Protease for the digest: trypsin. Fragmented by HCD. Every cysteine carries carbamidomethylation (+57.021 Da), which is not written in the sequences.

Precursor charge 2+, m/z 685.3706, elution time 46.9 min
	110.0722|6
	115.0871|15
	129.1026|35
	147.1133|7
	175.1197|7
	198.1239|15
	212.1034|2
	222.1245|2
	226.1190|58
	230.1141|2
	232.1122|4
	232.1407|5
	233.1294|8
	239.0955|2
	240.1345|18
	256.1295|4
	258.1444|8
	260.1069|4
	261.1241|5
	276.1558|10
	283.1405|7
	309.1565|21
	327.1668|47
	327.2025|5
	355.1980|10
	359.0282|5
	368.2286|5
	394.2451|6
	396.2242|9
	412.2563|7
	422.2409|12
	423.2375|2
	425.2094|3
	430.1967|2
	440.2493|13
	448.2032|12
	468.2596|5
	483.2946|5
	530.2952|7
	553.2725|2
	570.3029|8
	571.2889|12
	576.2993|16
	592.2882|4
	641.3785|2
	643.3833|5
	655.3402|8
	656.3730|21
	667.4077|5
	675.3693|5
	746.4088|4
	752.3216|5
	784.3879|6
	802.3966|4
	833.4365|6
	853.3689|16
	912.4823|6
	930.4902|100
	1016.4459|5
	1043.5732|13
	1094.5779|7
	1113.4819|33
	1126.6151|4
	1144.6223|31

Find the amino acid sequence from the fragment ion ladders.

The neutral mass of the precursor (m/z 685.3706, 2+) is 1368.727 Da.

The y series goes from the C-terminus, and its starting value is water plus a proton (19.018):
y1 147.1133: +128.0955 = K
y2 276.1558: +129.0425 = E
y4 448.2032: +172.0474 = a mass that would fit D + G
y5 576.2993: +128.0961 = K
y6 675.3693: +99.0700 = V
y7 746.4088: +71.0395 = A
y8 833.4365: +87.0277 = S
y9 930.4902: +97.0537 = P
y10 1043.5732: +113.0830 = L/I
y11 1144.6223: +101.0491 = T
Remainder from the last y ion to MH+: 225.11 = a mass that would fit P + Q

Series: b; read from: N-terminus; start: a proton (1.007):
b2 226.1190: +225.1117 = a mass that would fit P + Q
b3 327.1668: +101.0478 = T
b4 440.2493: +113.0825 = L/I
b? 1094.5779: +654.3286 = residues not identified by this step
From the last b ion to the whole peptide (MH+ - H2O): 257.15 = a mass that would fit E + K, or R + T

Reading, N- to C-terminus: <gap 225.1117>TLPSAVK<gap 172.0474>EK (unresolved stretches are given as masses). Mass does not tell L from I, so L stands for either.

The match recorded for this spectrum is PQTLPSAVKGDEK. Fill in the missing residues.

Gap 225.1117 -> PQ (225.111)
Gap 172.0474 -> GD (172.048)
Its calculated mass is 1368.725 Da, and the precursor gives 1368.727.

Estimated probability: 99%
Ions assigned: [(147.1133, "y1"), (276.1558, "y2"), (448.2032, "y4"), (576.2993, "y5"), (675.3693, "y6"), (746.4088, "y7"), (833.4365, "y8"), (930.4902, "y9"), (1043.5732, "y10"), (1144.6223, "y11"), (226.1190, "b2"), (327.1668, "b3"), (440.2493, "b4"), (1094.5779, "b11"), (129.1026, "y1-H2O"), (258.1444, "y2-H2O"), (430.1967, "y4-H2O"), (912.4823, "y9-H2O"), (1126.6151, "y11-H2O"), (309.1565, "b3-H2O"), (422.2409, "b4-H2O"), (198.1239, "a2"), (412.2563, "a4"), (212.1034, "int QT-H2O"), (230.1141, "int QT"), (256.1295, "int PSA"), (355.1980, "int PSAV"), (483.2946, "int PSAVK")]